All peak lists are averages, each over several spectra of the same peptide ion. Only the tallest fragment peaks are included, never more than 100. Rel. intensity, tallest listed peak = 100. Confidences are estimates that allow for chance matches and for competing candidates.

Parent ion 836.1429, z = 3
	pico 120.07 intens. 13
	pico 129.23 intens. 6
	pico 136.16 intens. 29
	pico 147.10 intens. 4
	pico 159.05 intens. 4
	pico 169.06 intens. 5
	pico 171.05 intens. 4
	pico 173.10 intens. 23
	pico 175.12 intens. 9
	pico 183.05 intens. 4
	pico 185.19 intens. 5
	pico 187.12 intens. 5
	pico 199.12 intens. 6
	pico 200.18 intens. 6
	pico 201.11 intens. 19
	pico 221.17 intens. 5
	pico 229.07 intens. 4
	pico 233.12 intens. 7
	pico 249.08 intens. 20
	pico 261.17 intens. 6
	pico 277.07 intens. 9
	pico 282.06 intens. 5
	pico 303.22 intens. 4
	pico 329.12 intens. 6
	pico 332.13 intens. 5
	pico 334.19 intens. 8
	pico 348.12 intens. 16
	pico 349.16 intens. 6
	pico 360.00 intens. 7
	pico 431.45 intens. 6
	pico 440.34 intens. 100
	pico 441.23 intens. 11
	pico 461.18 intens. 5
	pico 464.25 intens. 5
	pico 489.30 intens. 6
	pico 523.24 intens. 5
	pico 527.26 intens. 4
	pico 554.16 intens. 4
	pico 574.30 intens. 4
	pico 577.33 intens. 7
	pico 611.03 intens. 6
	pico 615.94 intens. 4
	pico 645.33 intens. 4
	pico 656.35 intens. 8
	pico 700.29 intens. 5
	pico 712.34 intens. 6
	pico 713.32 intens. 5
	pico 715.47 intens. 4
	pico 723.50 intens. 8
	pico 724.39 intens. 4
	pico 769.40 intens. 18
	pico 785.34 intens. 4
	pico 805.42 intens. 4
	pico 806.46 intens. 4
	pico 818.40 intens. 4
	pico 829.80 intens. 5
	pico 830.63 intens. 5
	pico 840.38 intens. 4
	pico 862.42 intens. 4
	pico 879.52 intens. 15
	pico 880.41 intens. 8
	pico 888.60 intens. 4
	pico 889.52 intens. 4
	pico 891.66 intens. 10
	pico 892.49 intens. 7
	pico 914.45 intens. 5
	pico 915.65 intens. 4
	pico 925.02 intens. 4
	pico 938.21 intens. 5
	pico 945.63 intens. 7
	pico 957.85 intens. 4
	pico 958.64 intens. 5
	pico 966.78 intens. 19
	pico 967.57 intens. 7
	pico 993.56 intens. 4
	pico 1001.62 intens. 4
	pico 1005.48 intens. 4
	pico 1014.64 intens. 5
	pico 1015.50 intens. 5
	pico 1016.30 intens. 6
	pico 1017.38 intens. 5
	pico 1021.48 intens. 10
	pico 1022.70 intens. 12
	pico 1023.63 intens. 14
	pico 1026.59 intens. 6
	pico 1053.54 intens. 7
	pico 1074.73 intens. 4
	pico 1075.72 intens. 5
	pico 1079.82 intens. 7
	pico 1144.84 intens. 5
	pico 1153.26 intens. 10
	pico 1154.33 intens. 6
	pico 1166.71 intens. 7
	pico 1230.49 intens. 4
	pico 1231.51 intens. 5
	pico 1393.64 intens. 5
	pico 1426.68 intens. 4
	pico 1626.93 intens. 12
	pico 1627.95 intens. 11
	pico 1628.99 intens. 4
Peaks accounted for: {"120.07": "imm F", "173.10": "a2", "175.12": "y1", "183.05": "b2-H2O", "201.11": "b2", "329.12": "y3", "348.12": "b3", "440.34": "y8 2+", "461.18": "b4", "574.30": "b5", "611.03": "y11 2+", "769.40": "y21 3+", "879.52": "y8", "880.41": "y8 isotope", "966.78": "y18 2+", "1023.63": "y19 2+", "1074.73": "b10", "1166.71": "b22 2+"}
Leading candidate: TVFIIGATN(deam)RPDIIDPALLRPGR
Confidence in the match: secure, 98%
Lower-ranked matches: none close
PTMs: deamidation on N9
Molecular formula: C113H188N32O32
Calculated monoisotopic mass: 2505.4067 Da
Share of listed intensity explained: 37%
Cleavages seen: 9 of 22

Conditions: The sample derives from Zea mays. These are HCD spectra. The fragment scans are low resolution (about ±0.5 m/z).